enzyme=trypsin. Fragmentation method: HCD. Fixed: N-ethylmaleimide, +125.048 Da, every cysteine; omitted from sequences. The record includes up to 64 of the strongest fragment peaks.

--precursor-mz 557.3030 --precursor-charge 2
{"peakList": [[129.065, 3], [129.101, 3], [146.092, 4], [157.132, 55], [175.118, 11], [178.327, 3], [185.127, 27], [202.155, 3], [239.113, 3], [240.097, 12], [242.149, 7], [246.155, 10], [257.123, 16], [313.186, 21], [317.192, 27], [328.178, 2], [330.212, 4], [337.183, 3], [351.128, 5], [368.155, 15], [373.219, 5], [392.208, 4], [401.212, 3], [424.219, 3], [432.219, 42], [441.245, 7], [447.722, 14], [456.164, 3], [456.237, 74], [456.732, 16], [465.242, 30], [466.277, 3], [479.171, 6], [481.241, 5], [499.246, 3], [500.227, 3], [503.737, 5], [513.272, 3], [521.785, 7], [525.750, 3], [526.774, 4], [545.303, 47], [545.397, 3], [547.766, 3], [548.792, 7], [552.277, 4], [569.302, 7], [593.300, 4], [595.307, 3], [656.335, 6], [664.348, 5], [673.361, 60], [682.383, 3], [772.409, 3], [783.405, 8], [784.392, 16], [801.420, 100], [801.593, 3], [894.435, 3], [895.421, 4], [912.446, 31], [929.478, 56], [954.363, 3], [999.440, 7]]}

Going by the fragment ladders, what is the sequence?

Precursor m/z 557.3030 at 2+ works out to 1112.591 Da neutral mass.

Reading from the C-terminal end, the y series starts at water plus a proton (19.018):
y1 175.118: +156.100 = R
y2 246.155: +71.037 = A
y3 317.192: +71.037 = A
y4 432.219: +115.027 = D
y5 545.303: +113.084 = L/I
y6 673.361: +128.058 = Q
y7 801.420: +128.059 = Q
y8 929.478: +128.058 = Q
Intact peptide (MH+) less the final y ion: 184.12 = maybe A + L/I; order not shown

b series read N-terminus first; origin at a proton (1.007):
b2 185.127: +184.120 = maybe A + L/I; order not shown
b3 313.186: +128.059 = Q
b4 441.245: +128.059 = Q
b5 569.302: +128.057 = Q
b6 682.383: +113.081 = L/I

Result: {184.120}QQQLDAAR, incomplete where a mass is shown. Each L may be isoleucine.

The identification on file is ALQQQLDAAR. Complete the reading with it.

184.120: AL, 184.121 by calculation
Peptide mass: 1112.594 Da (calculated).

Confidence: secure, 99%
What each peak is: 157.132 is a2, 175.118 is y1, 185.127 is b2, 242.149 is internal LQ, 246.155 is y2, 257.123 is internal QQ, 313.186 is b3, 317.192 is y3, 328.178 is y6-H2O^2, 337.183 is y6^2, 392.208 is y7-H2O^2, 401.212 is y7^2, 424.219 is b4-NH3, 432.219 is y4, 441.245 is b4, 456.237 is y8-H2O^2, 456.732 is y8-NH3^2, 465.242 is y8^2, 513.272 is y9-NH3^2, 521.785 is y9^2, 545.303 is y5, 548.792 is precursor-NH3^2, 552.277 is b5-NH3, 569.302 is b5, 656.335 is y6-NH3, 673.361 is y6, 682.383 is b6, 783.405 is y7-H2O, 784.392 is y7-NH3, 801.420 is y7, 912.446 is y8-NH3, 929.478 is y8